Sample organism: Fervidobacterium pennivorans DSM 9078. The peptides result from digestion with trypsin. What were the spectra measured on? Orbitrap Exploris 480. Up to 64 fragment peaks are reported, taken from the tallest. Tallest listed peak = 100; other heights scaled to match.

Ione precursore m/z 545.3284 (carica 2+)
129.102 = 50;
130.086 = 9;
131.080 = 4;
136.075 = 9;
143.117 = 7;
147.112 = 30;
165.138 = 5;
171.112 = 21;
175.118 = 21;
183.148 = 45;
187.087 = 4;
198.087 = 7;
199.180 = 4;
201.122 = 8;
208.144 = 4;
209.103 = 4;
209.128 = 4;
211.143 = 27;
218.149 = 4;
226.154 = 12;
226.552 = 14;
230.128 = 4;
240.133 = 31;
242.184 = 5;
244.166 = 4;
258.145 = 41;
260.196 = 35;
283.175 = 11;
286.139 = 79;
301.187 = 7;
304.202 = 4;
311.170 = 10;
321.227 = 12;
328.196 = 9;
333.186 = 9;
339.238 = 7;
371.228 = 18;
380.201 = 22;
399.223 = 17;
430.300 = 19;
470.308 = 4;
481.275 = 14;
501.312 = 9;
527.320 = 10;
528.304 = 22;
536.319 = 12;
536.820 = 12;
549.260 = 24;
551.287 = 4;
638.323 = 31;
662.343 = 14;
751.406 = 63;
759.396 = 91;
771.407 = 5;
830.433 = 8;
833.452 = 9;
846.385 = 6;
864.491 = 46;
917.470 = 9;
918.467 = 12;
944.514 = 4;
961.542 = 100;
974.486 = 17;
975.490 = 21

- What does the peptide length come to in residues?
  It has 9 residues.

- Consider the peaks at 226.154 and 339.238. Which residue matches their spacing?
  Here the gap is 113.084, a match for leucine or isoleucine (L/I) with its residue mass of 113.084.

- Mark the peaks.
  {"175.118": "y1 +R", "551.287": "y4 +NVY", "638.323": "y5 +S", "751.406": "y6 +I", "864.491": "y7 +I", "961.542": "y8 +P", "481.275": "y8++", "226.154": "b2 +KP", "339.238": "b3 +I", "944.514": "y8-NH3", "208.144": "b2-H2O", "209.128": "b2-NH3", "321.227": "b3-H2O", "218.149": "b4-NH3++", "536.319": "p-H2O++", "136.075": "imm(Y)", "536.820": "p-H2O++ M+1"}

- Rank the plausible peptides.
  #1 KPIISNVYR (high)

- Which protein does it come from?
  Uncharacterized protein (Ferpe_1990, H9UEU5), residues 221 to 229.

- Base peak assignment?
  The peak at m/z 961.542 comes from y8, that is, the last 8 residues (PIISNVYR), charge 1+.

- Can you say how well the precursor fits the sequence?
  Calculated m/z 545.3244 implies an error of +7.4 ppm.